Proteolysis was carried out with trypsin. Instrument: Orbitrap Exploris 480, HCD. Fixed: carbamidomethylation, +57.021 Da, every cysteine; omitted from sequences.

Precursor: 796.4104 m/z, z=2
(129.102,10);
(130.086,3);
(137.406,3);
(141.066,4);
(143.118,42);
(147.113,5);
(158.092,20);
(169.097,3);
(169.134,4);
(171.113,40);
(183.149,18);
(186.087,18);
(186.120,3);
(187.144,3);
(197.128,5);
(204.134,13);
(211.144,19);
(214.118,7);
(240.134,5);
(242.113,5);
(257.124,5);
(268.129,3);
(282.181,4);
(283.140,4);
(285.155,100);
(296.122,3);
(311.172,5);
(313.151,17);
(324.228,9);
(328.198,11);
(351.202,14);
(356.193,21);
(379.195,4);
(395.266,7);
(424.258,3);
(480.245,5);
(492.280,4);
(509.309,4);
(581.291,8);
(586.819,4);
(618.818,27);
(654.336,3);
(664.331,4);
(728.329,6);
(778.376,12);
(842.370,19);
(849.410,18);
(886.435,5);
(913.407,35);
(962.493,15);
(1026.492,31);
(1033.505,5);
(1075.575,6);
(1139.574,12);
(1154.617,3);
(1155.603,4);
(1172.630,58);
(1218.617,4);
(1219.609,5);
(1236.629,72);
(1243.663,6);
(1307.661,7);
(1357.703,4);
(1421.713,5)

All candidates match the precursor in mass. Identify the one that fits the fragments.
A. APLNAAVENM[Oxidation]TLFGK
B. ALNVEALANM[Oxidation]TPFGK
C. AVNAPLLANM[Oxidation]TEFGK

C: AVNAPLLANM[Oxidation]TEFGK. Matching b and y ions: 5 for A, 3 for B and 18 for C.

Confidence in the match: confident, 99%
What each peak is: 147.113: y1 | 204.134: y2 | 351.202: y3 | 480.245: y4 | 581.291: y5 | 728.329: y6 | 842.370: y7 | 913.407: y8 | 1026.492: y9 | 1139.574: y10 | 1236.629: y11 | 618.818: y11(2+) | 1307.661: y12 | 654.336: y12(2+) | 1421.713: y13 | 171.113: b2 | 285.155: b3 | 356.193: b4 | 129.102: y1-18 | 130.086: y1-17 | 664.331: y6-64 | 778.376: y7-64 | 849.410: y8-64 | 962.493: y9-64 | 1075.575: y10-64 | 1172.630: y11-64 | 1218.617: y11-18 | 1219.609: y11-17 | 586.819: y11-64(2+) | 1243.663: y12-64 | 1357.703: y13-64 | 268.129: b3-17 | 143.118: a2 | 328.198: a4 | 158.092: internal-NA-28 | 169.097: internal-AP | 183.149: internal-PL-28 | 186.087: internal-NA | 211.144: internal-PL | 214.118: internal-VN | 282.181: internal-APL | 283.140: internal-NAP | 324.228: internal-PLL | 395.266: internal-APLL | 509.309: internal-PLLAN